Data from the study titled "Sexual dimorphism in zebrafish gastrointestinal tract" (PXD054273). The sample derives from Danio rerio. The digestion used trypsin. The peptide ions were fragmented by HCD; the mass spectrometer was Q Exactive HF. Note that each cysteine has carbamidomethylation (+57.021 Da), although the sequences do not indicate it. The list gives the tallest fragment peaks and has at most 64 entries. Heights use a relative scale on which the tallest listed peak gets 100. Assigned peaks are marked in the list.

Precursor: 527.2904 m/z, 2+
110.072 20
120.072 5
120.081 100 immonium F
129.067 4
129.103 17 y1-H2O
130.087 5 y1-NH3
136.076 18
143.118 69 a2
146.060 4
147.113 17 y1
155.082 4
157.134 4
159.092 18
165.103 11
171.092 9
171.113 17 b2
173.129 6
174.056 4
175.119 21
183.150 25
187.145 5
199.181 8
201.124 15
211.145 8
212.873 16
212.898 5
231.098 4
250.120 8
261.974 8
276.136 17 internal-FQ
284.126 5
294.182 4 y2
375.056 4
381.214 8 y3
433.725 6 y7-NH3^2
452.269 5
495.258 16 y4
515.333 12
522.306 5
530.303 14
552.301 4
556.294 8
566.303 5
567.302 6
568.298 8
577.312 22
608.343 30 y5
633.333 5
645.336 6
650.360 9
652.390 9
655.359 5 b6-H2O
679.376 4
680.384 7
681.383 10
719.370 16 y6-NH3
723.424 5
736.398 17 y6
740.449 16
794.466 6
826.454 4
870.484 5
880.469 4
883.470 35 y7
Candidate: GIFQINSFK
Chance of being right: 99%
PTMs: none
Elemental formula: C50H76N12O13
Monoisotopic mass: 1052.5655 Da
Matched intensity: 47%
Bonds covered: 7 of 8
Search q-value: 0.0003
Organism: Danio rerio
Peptide ends: one end was not made by the enzyme
Order not fixed by the main ion series: G1-I2